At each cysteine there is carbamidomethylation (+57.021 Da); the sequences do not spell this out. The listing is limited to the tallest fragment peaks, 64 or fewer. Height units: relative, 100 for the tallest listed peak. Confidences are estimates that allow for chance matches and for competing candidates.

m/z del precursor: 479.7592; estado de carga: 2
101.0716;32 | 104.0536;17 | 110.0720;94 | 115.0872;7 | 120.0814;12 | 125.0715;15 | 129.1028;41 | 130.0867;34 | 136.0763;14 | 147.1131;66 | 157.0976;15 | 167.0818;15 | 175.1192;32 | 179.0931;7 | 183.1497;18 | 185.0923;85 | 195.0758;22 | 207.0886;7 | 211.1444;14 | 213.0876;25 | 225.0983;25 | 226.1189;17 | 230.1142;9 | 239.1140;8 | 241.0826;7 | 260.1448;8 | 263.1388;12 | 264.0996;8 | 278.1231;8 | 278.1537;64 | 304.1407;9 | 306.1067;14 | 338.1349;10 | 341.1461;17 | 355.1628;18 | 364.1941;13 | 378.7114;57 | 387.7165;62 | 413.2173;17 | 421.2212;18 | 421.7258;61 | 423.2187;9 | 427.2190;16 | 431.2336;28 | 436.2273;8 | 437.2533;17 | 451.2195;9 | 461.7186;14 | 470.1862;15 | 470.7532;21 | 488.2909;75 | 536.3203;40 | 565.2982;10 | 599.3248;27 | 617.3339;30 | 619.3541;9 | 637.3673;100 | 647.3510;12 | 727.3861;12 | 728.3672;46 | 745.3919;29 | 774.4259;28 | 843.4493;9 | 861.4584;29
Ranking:
1. PSHTVYVR | confident
Mods: none
Elemental formula: C43H67N13O12
Calculated monoisotopic mass: 957.5032 Da
Mass error: +0.7 ppm
Share of listed intensity explained: 44%
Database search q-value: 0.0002
From protein: Titin (TTN, Q8WZ42)
Position in protein: 27409-27416
Protein's organism: Homo sapiens
Peptide ends: one end was not made by the enzyme
Peak assignments: [(110.0720, "imm H"), (136.0763, "imm Y"), (157.0976, "a2"), (167.0818, "b2-H2O"), (175.1192, "y1"), (185.0923, "b2"), (207.0886, "int(SH-H2O)"), (225.0983, "int(SH)"), (239.1140, "int(HT)"), (263.1388, "int(VY)"), (304.1407, "b3-H2O"), (378.7114, "y6-H2O²⁺"), (387.7165, "y6²⁺"), (431.2336, "y7²⁺"), (437.2533, "y3"), (470.7532, "p-H2O²⁺"), (536.3203, "y4"), (619.3541, "y5-H2O"), (637.3673, "y5"), (774.4259, "y6"), (843.4493, "y7-H2O"), (861.4584, "y7")]

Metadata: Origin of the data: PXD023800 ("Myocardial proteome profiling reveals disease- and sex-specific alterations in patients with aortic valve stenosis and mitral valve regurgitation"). Source organism: Homo sapiens. Recorded for this sample: run type: pooled QC; method: Q Exactive HF-X, label-free data-dependent acquisition, unfractionated. The protease here was trypsin. The method of fragmentation was HCD.